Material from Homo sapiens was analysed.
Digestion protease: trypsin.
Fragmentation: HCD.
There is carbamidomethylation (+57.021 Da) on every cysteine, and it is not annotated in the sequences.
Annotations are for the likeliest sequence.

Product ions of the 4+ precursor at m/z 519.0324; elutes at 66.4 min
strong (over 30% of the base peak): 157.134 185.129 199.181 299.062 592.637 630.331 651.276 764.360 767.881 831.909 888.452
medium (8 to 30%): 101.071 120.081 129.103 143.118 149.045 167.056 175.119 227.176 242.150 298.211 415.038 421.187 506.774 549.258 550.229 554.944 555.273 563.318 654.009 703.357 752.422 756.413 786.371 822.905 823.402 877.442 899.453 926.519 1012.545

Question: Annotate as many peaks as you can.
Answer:
mz,ion
175.119,y1+
421.187,y3+
550.229,y4+
651.276,y5+
764.360,y6+
877.442,y7+
703.357,y11++
767.881,y12++
831.909,y13++
554.944,y13+++
888.452,y14++
592.637,y14+++
630.331,y15+++
654.009,y16+++
185.129,b2+
298.211,b3+
822.905,y13-H2O++
823.402,y13-NH3++
157.134,a2+
199.181,internal-LL-CO
227.176,internal-LL
242.150,internal-LQ
101.071,Q immonium
555.273,y13+++ isotope

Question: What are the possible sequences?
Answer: LALLQEERDKLITEMDR 0.99

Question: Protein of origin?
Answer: Golgin subfamily B member 1 (GOLGB1, Q14789), residues 1541 to 1557.

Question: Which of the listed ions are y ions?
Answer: y1, y3, y4, y5, y6, y7, y11, y12, y13, y14, y15 and y16.

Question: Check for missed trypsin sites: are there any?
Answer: Yes, 2: after R8 and K10.

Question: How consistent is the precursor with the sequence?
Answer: The error is +3.3 ppm, given a calculated m/z of 519.0307.